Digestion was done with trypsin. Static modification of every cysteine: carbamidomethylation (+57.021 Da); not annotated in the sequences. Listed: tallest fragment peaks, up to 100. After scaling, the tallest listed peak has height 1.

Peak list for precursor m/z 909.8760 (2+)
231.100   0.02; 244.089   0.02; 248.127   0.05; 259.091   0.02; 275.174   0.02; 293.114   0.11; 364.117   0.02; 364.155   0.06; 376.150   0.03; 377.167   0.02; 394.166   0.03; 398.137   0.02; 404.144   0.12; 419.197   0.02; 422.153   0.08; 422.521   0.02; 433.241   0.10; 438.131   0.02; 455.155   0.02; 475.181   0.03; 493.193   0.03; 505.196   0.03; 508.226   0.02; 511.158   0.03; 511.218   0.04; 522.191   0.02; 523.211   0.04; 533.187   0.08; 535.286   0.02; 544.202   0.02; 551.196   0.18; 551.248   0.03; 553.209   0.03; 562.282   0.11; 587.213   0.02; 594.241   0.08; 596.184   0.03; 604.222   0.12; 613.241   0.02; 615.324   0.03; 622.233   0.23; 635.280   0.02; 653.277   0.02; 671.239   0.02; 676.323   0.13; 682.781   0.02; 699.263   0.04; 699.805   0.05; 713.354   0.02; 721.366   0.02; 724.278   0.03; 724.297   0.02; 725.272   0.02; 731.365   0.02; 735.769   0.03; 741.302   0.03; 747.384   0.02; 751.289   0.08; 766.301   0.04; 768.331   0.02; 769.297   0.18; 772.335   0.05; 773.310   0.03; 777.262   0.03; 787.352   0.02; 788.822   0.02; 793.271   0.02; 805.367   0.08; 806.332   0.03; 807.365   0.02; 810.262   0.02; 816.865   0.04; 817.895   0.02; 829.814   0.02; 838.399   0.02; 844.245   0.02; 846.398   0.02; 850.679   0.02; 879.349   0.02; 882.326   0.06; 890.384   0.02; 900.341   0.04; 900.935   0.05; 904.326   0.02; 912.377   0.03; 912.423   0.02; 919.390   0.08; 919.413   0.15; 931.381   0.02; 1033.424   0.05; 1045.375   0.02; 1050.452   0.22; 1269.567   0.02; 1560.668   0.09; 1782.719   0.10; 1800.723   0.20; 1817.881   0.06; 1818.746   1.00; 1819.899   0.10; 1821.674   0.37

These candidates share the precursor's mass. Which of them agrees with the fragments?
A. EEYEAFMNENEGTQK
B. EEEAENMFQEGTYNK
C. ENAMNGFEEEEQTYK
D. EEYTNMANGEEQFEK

Option: A; peptide: EEYEAFMNENEGTQK. Matched b and y fragment ions: 14 for A, 2 for B, 1 for C and 4 for D.

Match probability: 99%
Assignments:
275.174: y2
433.241: y4
562.282: y5
676.323: y6
805.367: y7
919.413: y8
1050.452: y9
1560.668: y13
259.091: b2
422.153: b3
551.196: b4
622.233: b5
769.297: b6
900.341: b7
787.352: y7-H2O
1033.424: y9-NH3
404.144: b3-H2O
533.187: b4-H2O
604.222: b5-H2O
751.289: b6-H2O
882.326: b7-H2O
231.100: a2
394.166: a3
594.241: a5
741.302: a6
1818.746: p
364.155: internal YEA
493.193: internal EYEA
511.218: internal YEAF